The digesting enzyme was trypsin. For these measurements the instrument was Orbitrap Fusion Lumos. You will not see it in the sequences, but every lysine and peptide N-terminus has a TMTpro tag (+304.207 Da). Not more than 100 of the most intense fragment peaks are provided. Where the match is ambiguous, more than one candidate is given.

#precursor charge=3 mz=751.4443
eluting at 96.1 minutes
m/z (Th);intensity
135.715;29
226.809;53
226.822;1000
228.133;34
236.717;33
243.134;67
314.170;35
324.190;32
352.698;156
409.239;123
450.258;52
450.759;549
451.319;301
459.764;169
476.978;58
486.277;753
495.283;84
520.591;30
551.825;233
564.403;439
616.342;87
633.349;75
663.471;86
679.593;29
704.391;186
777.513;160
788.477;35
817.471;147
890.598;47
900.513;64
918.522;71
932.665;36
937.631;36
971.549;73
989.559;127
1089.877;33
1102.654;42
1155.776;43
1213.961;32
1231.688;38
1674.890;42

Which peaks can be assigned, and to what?
451.319 y1, 564.403 y2, 663.471 y3, 777.513 y4, 890.598 y5, 633.349 b4, 704.391 b5, 817.471 b6, 918.522 b7, 989.559 b8, 1102.654 b9, 1231.688 b10, 900.513 b7-H2O, 971.549 b8-H2O, 314.170 internal ALE

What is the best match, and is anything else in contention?
* GAEAALTALEMINVLK 0.99

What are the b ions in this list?
b4, b5, b6, b7, b8, b9 and b10.

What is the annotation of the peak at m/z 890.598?
The peak at m/z 890.598 comes from y5, that is, the last 5 residues (INVLK), charge 1+.